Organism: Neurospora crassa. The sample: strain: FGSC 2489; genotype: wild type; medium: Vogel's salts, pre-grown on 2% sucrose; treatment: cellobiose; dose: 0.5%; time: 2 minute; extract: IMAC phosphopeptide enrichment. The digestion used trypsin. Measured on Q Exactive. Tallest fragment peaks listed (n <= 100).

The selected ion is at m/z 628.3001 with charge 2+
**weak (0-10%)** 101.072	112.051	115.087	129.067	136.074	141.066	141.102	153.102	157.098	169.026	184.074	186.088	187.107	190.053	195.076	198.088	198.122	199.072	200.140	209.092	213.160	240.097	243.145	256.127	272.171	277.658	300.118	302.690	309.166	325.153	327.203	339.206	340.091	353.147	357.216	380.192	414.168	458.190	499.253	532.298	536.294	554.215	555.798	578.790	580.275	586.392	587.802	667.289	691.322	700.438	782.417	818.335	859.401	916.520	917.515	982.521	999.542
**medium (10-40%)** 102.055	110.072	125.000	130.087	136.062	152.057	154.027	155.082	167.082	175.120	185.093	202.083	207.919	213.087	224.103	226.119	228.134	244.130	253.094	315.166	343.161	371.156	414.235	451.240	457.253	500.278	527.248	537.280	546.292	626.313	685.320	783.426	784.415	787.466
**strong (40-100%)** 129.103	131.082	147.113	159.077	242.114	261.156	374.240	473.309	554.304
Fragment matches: 147.113 y1 +K, 261.156 y2 +N, 374.240 y3 +L, 473.309 y4 +V, 586.392 y5 +I, 700.438 y6 +N, 787.466 y7 +S, 916.520 y8 +E, 159.077 b2 +SA, 340.091 b3 +T[Phospho], 129.103 y1-H2O, 130.087 y1-NH3, 243.145 y2-H2O, 244.130 y2-NH3, 357.216 y3-NH3, 999.542 y9-H3PO4, 500.278 y9-H3PO4^2, 141.066 b2-H2O, 242.114 b3-H3PO4, 371.156 b4-H3PO4, 458.190 b5-H3PO4, 685.320 b7-H3PO4, 131.082 a2, 184.074 internal SN-H2O, 200.140 internal NI-CO, 202.083 internal SN, 213.160 internal IV, 228.134 internal NI, 315.166 internal SNI, 327.203 internal NIV, 414.235 internal SNIV, 102.055 Imm-E
Best hit: SAT[Phospho]ESNIVLNK
Confidence in the match: near certain, 99%
Alternative assignments: -
Modified residues: phosphorylation on T3; Monoisotopic mass: 1254.5857 Da; Intensity explained: 53%; Taxon: Neurospora crassa; Neutral mass: 1254.586 Da